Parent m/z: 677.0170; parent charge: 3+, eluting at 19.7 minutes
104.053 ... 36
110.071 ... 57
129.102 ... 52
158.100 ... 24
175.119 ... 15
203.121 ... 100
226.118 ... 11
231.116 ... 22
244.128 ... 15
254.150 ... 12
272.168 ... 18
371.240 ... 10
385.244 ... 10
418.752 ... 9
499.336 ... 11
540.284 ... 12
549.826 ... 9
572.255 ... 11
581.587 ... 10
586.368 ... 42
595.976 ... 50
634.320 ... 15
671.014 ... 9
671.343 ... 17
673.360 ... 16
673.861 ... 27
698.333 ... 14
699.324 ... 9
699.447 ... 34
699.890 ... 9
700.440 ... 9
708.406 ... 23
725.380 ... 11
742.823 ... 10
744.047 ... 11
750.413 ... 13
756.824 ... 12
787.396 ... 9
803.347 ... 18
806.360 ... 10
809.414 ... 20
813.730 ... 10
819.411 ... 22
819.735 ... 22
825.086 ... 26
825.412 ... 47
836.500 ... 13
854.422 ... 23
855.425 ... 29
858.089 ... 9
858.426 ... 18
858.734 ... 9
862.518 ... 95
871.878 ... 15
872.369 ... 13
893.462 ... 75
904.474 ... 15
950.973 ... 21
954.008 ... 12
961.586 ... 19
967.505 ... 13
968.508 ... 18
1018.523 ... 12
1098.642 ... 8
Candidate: KDPAHDEESALKEIYKR
ID confidence: fairly confident
Modified residues: none; Theoretical neutral mass: 2028.0276 Da; Precursor error: +0.8 ppm; Backbone bonds with an ion: 6 of 16; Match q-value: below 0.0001; Order taken from the database: P3-A4, H5-L11, E13-K16
Explained peaks: 175.119 y1 | 708.406 y5 | 836.500 y6 | 418.752 y6^2 | 809.414 y13^2 | 893.462 y15^2 | 595.976 y15^3 | 950.973 y16^2 | 634.320 y16^3 | 244.128 b2 | 226.118 b2-18 | 671.014 precursor-18^3 | 671.343 precursor-17^3 | 110.071 imm(H)
Probable second peptide in the scan: MVNEGHEVGNHTWNHVYLSKVPR (4+), giving 231.116 b2 | 371.240 y3 | 499.336 y4 | 586.368 y5 | 699.447 y6 | 862.518 y7 | 961.586 y8 | 1098.642 y9

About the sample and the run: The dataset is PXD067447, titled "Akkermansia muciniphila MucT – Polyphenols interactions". Material from Akkermansia muciniphila ATCC BAA-835 was analysed. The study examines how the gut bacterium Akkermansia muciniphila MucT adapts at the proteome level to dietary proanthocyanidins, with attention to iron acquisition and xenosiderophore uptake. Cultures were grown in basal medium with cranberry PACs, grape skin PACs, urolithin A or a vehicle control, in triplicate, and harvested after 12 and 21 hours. Conditions of this sample: strain: MucT (ATCC BAA-835); material: cells; medium: basal medium; treatment: vehicle control; time: 12 h. enzyme=trypsin. Instrument: Orbitrap Exploris 480 (fragmentation by HCD).